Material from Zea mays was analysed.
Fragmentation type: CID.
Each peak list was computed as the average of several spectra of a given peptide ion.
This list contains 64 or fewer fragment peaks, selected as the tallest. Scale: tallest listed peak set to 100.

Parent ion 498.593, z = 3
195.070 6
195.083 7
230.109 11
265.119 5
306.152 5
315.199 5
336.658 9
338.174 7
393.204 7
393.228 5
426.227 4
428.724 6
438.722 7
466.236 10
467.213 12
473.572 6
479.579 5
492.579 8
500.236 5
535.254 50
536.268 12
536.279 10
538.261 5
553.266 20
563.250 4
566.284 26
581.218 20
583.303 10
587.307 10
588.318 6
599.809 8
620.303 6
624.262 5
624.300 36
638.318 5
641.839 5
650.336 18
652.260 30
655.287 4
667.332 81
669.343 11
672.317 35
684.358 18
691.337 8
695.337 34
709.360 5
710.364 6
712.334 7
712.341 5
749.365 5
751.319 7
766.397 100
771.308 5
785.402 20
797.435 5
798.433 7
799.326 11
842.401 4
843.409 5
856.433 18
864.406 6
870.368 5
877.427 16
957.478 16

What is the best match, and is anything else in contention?
GHTGAITALHC[+57.0215]VTR
Probability: 99%

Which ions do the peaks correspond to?
535.254 y4; 672.317 y5; 336.658 y5++; 785.402 y6; 393.204 y6++; 856.433 y7; 428.724 y7++; 957.478 y8; 599.809 y11++; 650.336 y12++; 479.579 y13+++; 195.083 b2; 638.318 b7; 709.360 b8; 655.287 y5-NH3; 641.839 y12-NH3++; 710.364 y13-NH3++; 620.303 b7-H2O; 691.337 b8-H2O; 492.579 precursor-H2O+++; 230.109 int. TGA